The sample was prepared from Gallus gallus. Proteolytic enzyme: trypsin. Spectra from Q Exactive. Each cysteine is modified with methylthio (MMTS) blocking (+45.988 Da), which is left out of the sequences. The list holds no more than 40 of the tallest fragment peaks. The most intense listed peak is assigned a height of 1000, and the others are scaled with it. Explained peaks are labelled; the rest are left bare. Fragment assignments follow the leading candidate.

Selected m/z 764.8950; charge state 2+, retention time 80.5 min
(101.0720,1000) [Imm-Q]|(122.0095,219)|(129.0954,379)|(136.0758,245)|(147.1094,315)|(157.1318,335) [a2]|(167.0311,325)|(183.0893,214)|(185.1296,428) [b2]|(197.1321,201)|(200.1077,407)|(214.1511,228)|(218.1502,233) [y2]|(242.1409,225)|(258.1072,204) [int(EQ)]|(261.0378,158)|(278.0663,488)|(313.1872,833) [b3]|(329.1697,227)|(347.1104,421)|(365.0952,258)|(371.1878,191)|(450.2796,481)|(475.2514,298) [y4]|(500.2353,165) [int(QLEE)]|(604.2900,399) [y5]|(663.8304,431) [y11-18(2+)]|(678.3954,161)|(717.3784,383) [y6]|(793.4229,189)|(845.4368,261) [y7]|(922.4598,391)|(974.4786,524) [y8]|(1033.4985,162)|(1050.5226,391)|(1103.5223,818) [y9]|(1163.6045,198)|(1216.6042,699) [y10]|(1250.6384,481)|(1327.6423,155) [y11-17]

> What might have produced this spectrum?
1. IAQLEEQLEQEAK - almost certain
Probably co-isolated: CQSLQEDLDFRK/2 at m/z 764.35, with 365.0952 b3 | 450.2796 y3 | 678.3954 y5 | 793.4229 y6 | 922.4598 y7 | 1050.5226 y8 | 1163.6045 y9 | 1250.6384 y10